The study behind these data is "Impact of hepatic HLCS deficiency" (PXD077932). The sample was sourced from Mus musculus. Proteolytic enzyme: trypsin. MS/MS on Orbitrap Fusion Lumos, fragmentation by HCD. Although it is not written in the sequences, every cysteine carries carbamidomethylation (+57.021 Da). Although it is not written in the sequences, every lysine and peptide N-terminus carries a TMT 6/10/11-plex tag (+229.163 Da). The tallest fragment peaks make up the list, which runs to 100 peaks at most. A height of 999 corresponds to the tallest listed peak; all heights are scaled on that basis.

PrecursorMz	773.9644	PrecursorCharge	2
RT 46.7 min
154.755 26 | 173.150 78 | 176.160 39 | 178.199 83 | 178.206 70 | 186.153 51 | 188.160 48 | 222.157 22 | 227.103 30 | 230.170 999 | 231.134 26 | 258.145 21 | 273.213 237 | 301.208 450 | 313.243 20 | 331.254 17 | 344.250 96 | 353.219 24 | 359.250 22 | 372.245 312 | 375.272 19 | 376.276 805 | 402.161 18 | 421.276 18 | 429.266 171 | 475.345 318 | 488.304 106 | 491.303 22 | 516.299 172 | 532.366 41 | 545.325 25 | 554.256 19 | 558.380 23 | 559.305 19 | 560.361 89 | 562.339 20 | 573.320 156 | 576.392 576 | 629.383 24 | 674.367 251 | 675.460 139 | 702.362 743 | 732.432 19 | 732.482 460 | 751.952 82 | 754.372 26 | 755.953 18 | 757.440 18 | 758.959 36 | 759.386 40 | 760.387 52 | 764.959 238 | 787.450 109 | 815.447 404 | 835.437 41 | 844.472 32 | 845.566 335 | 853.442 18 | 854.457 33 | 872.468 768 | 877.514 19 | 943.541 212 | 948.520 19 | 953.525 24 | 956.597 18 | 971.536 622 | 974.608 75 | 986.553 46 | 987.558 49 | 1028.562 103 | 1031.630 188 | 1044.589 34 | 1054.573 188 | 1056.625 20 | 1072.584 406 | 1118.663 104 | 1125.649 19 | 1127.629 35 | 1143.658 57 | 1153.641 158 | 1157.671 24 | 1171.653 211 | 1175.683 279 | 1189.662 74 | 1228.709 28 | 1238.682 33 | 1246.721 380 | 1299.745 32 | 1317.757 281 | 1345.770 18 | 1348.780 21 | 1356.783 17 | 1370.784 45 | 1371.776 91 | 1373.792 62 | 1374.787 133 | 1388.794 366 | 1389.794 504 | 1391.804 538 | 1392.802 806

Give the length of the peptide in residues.
Residues: 12.

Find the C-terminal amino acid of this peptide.
Residue: lysine (K).

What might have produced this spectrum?
* AAGSGELGVTVK | firm, 99%

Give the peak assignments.
y1 at 376.276, y2 at 475.345, y3 at 576.392, y4 at 675.460, y5 at 732.482, y6 at 845.566, y7 at 974.608, y8 at 1031.630, y9 at 1118.663, y10 at 1175.683, y11 at 1246.721, b1 at 301.208, b2 at 372.245, b3 at 429.266, b4 at 516.299, b5 at 573.320, b6 at 702.362, b7 at 815.447, b8 at 872.468, b9 at 971.536, b10 at 1072.584, b11 at 1171.653, y1-NH3 at 359.250, y3-H2O at 558.380, y7-H2O at 956.597, y10-H2O at 1157.671, y11-H2O at 1228.709, b8-H2O at 854.457, b9-H2O at 953.525, b10-H2O at 1054.573, b11-H2O at 1153.641, a1 at 273.213, a2 at 344.250, a4 at 488.304, a5 at 545.325, a6 at 674.367, a7 at 787.450, a8 at 844.472, a9 at 943.541, a10 at 1044.589, a11 at 1143.658, prec-H2O++ at 764.959, int. GVT at 258.145, cleaved tag at 230.170